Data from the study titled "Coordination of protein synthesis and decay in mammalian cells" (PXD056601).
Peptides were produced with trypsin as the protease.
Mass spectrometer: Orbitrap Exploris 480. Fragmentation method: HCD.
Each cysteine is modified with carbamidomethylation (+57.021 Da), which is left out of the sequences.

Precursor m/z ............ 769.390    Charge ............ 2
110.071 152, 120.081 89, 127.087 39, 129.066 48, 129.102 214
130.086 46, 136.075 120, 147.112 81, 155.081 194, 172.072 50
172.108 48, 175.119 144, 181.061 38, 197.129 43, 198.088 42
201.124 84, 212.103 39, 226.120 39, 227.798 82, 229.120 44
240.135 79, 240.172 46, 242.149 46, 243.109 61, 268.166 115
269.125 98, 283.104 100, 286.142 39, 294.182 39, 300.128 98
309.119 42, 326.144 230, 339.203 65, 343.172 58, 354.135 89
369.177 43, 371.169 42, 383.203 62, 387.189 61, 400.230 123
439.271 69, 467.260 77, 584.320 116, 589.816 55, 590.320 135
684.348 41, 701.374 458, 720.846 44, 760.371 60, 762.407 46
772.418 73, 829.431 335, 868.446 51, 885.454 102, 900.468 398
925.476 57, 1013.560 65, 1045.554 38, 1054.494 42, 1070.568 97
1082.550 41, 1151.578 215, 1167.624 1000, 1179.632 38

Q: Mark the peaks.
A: 175.12 y1, 400.23 y4, 701.37 y7, 772.42 y8, 829.43 y9, 900.47 y10, 1013.56 y11, 1070.57 y12, 1167.62 y13, 584.32 y13 2+, 129.07 b2, 243.11 b3, 300.13 b4, 371.17 b5, 383.20 y4-NH3, 684.35 y7-NH3, 283.10 b4-NH3, 354.14 b5-NH3, 343.17 a5, 127.09 PG-CO internal, 155.08 PG internal, 172.07 NG internal, 226.12 GAP internal, 242.15 GIA internal, 268.17 PGI internal, 339.20 APGI internal, 467.26 PGIAGA internal, 120.08 immonium F

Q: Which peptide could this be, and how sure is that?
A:
- GANGAPGIAGAPGFPGAR (prob. 90%)

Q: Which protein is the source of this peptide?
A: Collagen alpha-1(I) chain (Col1a1, P11087), residues 387 to 404.

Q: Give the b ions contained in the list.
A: b2, b3, b4 and b5.

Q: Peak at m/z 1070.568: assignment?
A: Peak m/z 1070.568 -> y12: the last 12 residues (GIAGAPGFPGAR), charge 1+.

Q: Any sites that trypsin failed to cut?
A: No missed cleavages.